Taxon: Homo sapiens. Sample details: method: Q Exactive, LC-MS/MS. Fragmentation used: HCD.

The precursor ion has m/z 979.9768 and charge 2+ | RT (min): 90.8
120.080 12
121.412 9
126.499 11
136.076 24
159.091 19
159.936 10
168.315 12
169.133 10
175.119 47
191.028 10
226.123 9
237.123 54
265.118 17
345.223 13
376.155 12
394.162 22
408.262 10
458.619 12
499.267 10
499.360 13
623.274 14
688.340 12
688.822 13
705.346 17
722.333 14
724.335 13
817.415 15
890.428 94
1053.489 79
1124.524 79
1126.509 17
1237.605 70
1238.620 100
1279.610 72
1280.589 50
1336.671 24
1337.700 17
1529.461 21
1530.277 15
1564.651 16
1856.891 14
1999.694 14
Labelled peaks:
| m/z | ion |
|---|---|
| 136.076 | Y immonium |
| 175.119 | y1 |
| 237.123 | a2 |
| 265.118 | b2 |
| 345.223 | y3 |
| 376.155 | b3-H2O |
| 394.162 | b3 |
| 623.274 | b5 |
| 705.346 | y7 |
| 722.333 | b6 |
| 817.415 | b7-H2O |
| 890.428 | y9 |
| 1053.489 | y10 |
| 1124.524 | y11 |
| 1237.605 | y12 |
| 1336.671 | y13 |
Peptide: TYETQVIAYGQGSSEGLR
Estimated confidence: secure
Error: +0.5 ppm; Cleavages seen: 10 of 17; Protein match: 3-hydroxyanthranilate 3,4-dioxygenase (HAAO, P46952); Location: 206-223; Observed mass: 1957.939 Da; Order not shown by the fragments: T1-Y2, T4-Q5, G10-Q11, G12-E15, G16-L17